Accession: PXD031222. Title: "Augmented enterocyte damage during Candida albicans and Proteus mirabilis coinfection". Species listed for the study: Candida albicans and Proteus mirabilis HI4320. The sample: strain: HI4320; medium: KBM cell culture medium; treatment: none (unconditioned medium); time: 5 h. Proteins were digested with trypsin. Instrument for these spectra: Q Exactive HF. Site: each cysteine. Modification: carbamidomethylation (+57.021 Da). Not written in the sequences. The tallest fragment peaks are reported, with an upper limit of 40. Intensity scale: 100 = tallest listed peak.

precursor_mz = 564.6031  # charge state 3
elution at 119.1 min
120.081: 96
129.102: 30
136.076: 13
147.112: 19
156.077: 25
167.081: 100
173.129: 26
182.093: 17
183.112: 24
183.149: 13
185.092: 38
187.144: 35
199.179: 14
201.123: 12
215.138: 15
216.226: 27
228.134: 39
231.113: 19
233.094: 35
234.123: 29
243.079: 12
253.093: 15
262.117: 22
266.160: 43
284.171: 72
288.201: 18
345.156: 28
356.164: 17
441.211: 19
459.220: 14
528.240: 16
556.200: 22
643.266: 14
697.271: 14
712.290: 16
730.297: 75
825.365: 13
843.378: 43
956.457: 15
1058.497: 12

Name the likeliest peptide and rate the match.
EMLNFTLLSDEDHK - 0.99

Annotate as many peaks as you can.
120.081: imm F | 129.102: y1-H2O | 147.112: y1 | 233.094: a2 | 243.079: b2-H2O | 266.160: y2-H2O | 284.171: y2 | 356.164: b3-H2O | 528.240: y4 | 643.266: y5 | 712.290: y6-H2O | 730.297: y6 | 825.365: y7-H2O | 843.378: y7 | 956.457: y8

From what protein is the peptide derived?
thioredoxin-dependent peroxiredoxin (bcp, B4EY80, Proteus mirabilis), residues 85 to 98.

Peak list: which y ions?
y1, y2, y4, y5, y6, y7 and y8.

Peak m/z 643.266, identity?
Ion: y5. m/z: 643.266. Corresponds to the last 5 residues (DEDHK), charge 1+.